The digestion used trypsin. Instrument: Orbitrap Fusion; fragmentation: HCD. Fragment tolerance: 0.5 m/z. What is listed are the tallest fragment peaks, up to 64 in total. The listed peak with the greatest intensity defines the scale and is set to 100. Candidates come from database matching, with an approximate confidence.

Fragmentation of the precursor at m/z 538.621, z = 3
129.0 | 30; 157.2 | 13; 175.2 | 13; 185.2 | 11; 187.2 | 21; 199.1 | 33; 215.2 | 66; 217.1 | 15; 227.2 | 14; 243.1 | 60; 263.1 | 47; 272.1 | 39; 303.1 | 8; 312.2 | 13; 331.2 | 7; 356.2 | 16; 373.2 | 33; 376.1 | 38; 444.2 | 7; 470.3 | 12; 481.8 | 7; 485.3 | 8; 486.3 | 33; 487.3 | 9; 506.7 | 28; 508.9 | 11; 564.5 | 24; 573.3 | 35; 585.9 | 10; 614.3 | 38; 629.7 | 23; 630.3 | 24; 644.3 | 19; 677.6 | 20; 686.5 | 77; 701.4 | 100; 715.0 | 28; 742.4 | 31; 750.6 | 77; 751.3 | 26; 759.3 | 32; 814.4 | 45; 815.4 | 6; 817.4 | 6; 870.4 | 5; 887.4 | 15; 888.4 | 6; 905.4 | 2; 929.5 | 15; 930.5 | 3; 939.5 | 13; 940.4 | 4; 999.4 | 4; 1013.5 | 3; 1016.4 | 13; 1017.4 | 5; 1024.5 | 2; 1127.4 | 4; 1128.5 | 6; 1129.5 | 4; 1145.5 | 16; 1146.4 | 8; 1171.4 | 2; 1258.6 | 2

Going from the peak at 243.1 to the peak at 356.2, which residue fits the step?
The gap comes to 113.1. The residue that fits is leucine or isoleucine (L/I), residue mass 113.1.

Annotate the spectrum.
| m/z | ion |
|---|---|
| 303.1 | y3 |
| 573.3 | y6 |
| 644.3 | y7 |
| 759.3 | y8 |
| 887.4 | y9 |
| 444.2 | y9++ |
| 1016.4 | y10 |
| 508.9 | y10++ |
| 1145.5 | y11 |
| 1258.6 | y12 |
| 630.3 | y12++ |
| 686.5 | y13++ |
| 750.6 | y14++ |
| 243.1 | b2 |
| 356.2 | b3 |
| 870.4 | y9-NH3 |
| 999.4 | y10-NH3 |
| 1127.4 | y11-H2O |
| 1128.5 | y11-NH3 |
| 564.5 | y11-H2O++ |
| 677.6 | y13-H2O++ |
| 1024.5 | b9-NH3 |
| 215.2 | a2 |
| 888.4 | y9 iso1 |
| 1017.4 | y10 iso1 |
| 1129.5 | y11-NH3 iso1 |
| 1146.4 | y11 iso1 |

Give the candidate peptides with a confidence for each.
1) IELIEEKDAGRGLGN 99%

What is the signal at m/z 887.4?
Identity of m/z 887.4: y9 - the last 9 residues (KDAGRGLGN), charge 1+.

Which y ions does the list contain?
y3, y6, y7, y8, y9, y10, y11, y12, y13 and y14.

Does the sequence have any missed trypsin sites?
2 found, after K7 and R11.